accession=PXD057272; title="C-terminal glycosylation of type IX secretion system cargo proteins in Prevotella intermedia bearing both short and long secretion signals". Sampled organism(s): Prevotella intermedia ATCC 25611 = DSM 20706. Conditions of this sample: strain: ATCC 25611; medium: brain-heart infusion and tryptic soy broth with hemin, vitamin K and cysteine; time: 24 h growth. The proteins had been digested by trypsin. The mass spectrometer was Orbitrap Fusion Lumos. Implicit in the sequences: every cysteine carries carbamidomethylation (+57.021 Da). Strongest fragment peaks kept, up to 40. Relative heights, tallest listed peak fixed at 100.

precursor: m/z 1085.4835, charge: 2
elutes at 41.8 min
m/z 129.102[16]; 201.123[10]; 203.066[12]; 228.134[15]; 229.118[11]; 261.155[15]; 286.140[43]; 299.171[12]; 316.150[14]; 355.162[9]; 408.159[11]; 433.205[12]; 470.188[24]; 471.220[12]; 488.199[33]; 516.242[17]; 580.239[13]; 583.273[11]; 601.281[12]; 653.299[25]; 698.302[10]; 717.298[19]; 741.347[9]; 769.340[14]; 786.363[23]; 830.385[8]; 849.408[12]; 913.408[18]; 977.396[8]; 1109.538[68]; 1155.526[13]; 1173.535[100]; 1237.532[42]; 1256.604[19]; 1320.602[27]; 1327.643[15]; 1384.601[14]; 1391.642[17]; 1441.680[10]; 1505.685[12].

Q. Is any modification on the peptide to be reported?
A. Yes, namely oxidation on M12 and oxidation on M15.

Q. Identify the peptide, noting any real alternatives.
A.
- SDLGDLNAFPYM(ox)LHM(ox)GDNK | confident

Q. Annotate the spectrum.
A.
m/z 129.10: y1-H2O
m/z 203.07: b2
m/z 261.16: y2
m/z 286.14: int DLG
m/z 299.17: int LNA
m/z 316.15: b3
m/z 355.16: b4-H2O
m/z 408.16: int PYM(ox)
m/z 433.21: y4
m/z 470.19: b5-H2O
m/z 488.20: b5
m/z 516.24: y5-CH4SO
m/z 580.24: y5
m/z 583.27: b6-H2O
m/z 601.28: b6
m/z 653.30: y6-CH4SO
m/z 698.30: b7-NH3
m/z 717.30: y6
m/z 769.34: b8-NH3
m/z 786.36: b8
m/z 830.39: y7
m/z 1173.54: y10-CH4SO
m/z 1237.53: y10
m/z 1320.60: y11-CH4SO
m/z 1384.60: y11
m/z 1391.64: y12-CH4SO
m/z 1505.69: y13-CH4SO